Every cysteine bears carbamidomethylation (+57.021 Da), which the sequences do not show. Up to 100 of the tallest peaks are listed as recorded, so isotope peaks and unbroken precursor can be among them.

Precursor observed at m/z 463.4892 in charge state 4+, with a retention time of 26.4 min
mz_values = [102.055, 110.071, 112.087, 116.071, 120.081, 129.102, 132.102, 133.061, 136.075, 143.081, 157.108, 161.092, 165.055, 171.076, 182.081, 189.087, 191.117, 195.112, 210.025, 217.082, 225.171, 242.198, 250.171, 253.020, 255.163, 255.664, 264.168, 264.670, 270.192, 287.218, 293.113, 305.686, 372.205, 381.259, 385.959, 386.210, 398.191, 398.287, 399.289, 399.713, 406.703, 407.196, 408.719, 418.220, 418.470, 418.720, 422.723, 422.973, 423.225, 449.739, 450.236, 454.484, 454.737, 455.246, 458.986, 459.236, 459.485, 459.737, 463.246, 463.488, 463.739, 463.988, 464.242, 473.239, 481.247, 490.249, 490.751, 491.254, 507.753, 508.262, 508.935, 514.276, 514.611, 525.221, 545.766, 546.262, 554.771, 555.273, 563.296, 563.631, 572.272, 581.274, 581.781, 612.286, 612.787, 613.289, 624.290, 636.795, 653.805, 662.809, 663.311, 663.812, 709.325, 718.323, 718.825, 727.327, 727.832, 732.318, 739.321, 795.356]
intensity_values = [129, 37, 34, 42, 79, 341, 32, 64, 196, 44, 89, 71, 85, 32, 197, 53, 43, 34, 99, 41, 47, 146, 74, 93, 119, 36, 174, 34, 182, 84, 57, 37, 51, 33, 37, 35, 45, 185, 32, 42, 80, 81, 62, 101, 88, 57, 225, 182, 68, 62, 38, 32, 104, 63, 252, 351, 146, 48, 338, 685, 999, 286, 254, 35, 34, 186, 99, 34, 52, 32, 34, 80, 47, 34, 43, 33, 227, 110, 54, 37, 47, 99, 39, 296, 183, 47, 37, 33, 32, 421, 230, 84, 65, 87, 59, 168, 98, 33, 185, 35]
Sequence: RIKETDEQRLRDEY
Confidence: near certain, 99%
Modifications: none
Chemical formula: C77H127N25O28
Calculated monoisotopic mass: 1849.9282 Da
Precursor mass error: -0.3 ppm
Explained intensity: 65%
Bonds covered: 9 of 13
Peak assignments:
102.055 → imm E
112.087 → imm R-NH3
136.075 → imm Y
182.081 → y1
189.087 → internal TD-CO
217.082 → internal TD
242.198 → a2
255.163 → b4-H2O 2+
255.664 → b4-H2O 2+ isotope
264.168 → b4 2+
264.670 → b4 2+ isotope
270.192 → b2
293.113 → y2-H2O
305.686 → b5-H2O 2+
372.205 → b6 2+
381.259 → b3-NH3
386.210 → b9 3+
398.287 → b3
399.289 → b3 isotope
458.986 → precursor-H2O 4+
459.236 → precursor-NH3 4+
459.485 → precursor-NH3 4+ isotope
459.737 → precursor-NH3 4+ 2nd isotope
463.488 → precursor 4+
463.739 → precursor 4+ isotope
463.988 → precursor 4+ 2nd isotope
464.242 → precursor 4+ 3rd isotope
481.247 → y7-H2O 2+
490.249 → y7 2+
490.751 → y7 2+ isotope
491.254 → y7 2+ 2nd isotope
514.276 → b12 3+
514.611 → b12 3+ isotope
545.766 → y8-H2O 2+
554.771 → y8 2+
555.273 → y8 2+ isotope
612.286 → y9 2+
612.787 → y9 2+ isotope
613.289 → y9 2+ 2nd isotope
653.805 → y10-H2O 2+
662.809 → y10 2+
663.311 → y10 2+ isotope
663.812 → y10 2+ 2nd isotope
718.323 → y11-H2O 2+
718.825 → y11-H2O 2+ isotope
727.327 → y11 2+
727.832 → y11 2+ isotope

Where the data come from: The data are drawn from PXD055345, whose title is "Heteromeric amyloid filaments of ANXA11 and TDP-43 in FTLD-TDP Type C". The sample originates from Homo sapiens. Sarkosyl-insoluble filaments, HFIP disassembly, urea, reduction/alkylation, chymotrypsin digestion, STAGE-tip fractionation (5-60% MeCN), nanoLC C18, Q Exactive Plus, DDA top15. enzyme=chymotrypsin. For these measurements the instrument was Q Exactive Plus and fragmentation was done by HCD.